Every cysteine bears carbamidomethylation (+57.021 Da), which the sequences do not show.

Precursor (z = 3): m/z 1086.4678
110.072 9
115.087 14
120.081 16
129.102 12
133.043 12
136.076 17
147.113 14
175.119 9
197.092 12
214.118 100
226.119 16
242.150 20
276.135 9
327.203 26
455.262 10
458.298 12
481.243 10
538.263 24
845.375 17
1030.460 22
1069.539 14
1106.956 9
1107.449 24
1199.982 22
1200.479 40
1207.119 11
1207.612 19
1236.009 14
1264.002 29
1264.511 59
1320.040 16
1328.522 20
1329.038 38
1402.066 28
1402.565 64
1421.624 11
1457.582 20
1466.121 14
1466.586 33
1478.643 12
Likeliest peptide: VNIQFEGAGEGYGQSGYGGGGGYGQSGYGGGGYK with a sodium ion in place of a proton (+21.982 Da); the site is not settled, 0.40
Measured neutral mass: 3256.382 Da
Interpreted peaks: b2 = 214.118 | y30²⁺ M+1 = 1402.565 | y28²⁺ M+1 = 1264.511 | y26²⁺ M+1 = 1200.479 | y28²⁺ = 1264.002 | y30²⁺ = 1402.066 | b3 = 327.203 | y6 = 538.263 | y26²⁺ = 1199.982 | y11 = 1030.460 | y29²⁺ = 1328.522 | int IQ = 242.150 | y31-NH3²⁺ = 1457.582 | y9 = 845.375 | imm(Y) = 136.076 | imm(F) = 120.081 | y1 = 147.113 | b2-NH3 = 197.092 | y1-H2O = 129.102 | y17 = 1478.643 | y16 = 1421.624 | y5 = 481.243 | b4 = 455.262 | int QF = 276.135

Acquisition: Recorded for this sample: organism: Brassica napus; material: rapeseed protein isolate; extract: alkaline extraction, acid precipitation, soluble at pH 7.2, ultrafiltration 3 kDa. The protease used was trypsin. Acquired on Orbitrap Exploris 480 with HCD.